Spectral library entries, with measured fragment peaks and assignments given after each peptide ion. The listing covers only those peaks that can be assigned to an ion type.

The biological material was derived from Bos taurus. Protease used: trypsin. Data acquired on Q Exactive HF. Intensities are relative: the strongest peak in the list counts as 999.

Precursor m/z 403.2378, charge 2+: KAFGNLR
84.081 999 = Imm-K-NH3
86.097 227 = Imm-L/I
101.108 69 = a1
112.087 29 = Imm-R-NH3
120.081 43 = Imm-F
129.113 29 = Imm-R
158.091 23 = y1-NH3
175.119 165 = y1
182.129 42 = b2-H2O
183.113 78 = b2-NH3
200.140 75 = b2
288.202 34 = y2
329.197 21 = b3-H2O
394.726 118 = prec-NH3²⁺
459.267 106 = y4
606.334 331 = y5
677.370 425 = y6
Posterior probability: 98%

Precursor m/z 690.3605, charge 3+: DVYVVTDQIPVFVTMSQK
147.113 160 = y1
169.134 340 = internal PV-CO
187.108 478 = a2
197.129 292 = internal PV
201.124 132 = internal VT
215.103 214 = b2
235.145 97 = internal VY-CO
242.150 261 = internal QI
263.138 135 = internal VY
327.131 158 = internal TDQ-H2O
345.140 173 = internal TDQ
378.166 441 = b3
458.227 174 = internal TDQI
477.236 370 = b4
518.780 153 = y9²⁺
576.298 171 = b5
594.291 272 = y5
693.363 181 = y6
840.428 501 = y7
921.490 304 = y8-H2O
939.496 216 = y8
1036.548 999 = y9
Posterior probability: 99%

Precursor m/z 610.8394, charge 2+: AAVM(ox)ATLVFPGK
86.097 732 = Imm-L/I
115.087 146 = a2
120.081 204 = Imm-F
129.102 243 = y1-H2O
143.081 137 = b2
147.113 200 = y1
204.135 191 = y2
242.150 230 = b3
301.188 999 = y3
318.146 112 = internal AVM(ox)
389.186 147 = b4
448.259 396 = y4
547.327 92 = y5
660.406 165 = y6
761.449 108 = y7
832.491 305 = y8
979.521 111 = y9
Posterior probability: 99%

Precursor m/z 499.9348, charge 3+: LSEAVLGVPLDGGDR
175.119 327 = y1
183.149 577 = internal PL-CO
185.164 185 = internal VL-CO
201.123 140 = b2
211.144 234 = internal PL
213.160 140 = internal VL
288.118 126 = internal SEA
326.170 92 = internal PLD
365.180 999 = y7²⁺
401.201 158 = b4
404.189 487 = y4
519.215 870 = y5
613.351 128 = b6
632.294 311 = y6
652.362 129 = b7-H2O
729.352 958 = y7
Posterior probability: 99%

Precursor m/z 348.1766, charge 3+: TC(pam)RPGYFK
74.061 879 = y1²⁺
84.081 566 = Imm-K-NH3
101.108 28 = Imm-K
112.088 55 = Imm-R-NH3
120.081 999 = Imm-F
129.102 568 = y1-H2O
130.087 323 = y1-NH3
136.076 198 = Imm-Y
147.113 468 = y1
155.082 46 = internal PG
216.605 27 = b3²⁺
248.106 29 = a2
276.173 32 = y2-H2O
294.181 137 = y2
306.162 48 = y5²⁺
318.144 48 = internal PGY
331.154 85 = internal C(pam)R
384.213 245 = y6²⁺
432.205 43 = b3
462.722 38 = y7-NH3²⁺
471.237 591 = y7²⁺
485.226 59 = internal C(pam)RPG
514.265 40 = y4
586.280 33 = b5
611.317 53 = y5
721.350 29 = a6
749.339 38 = b6
Posterior probability: 99%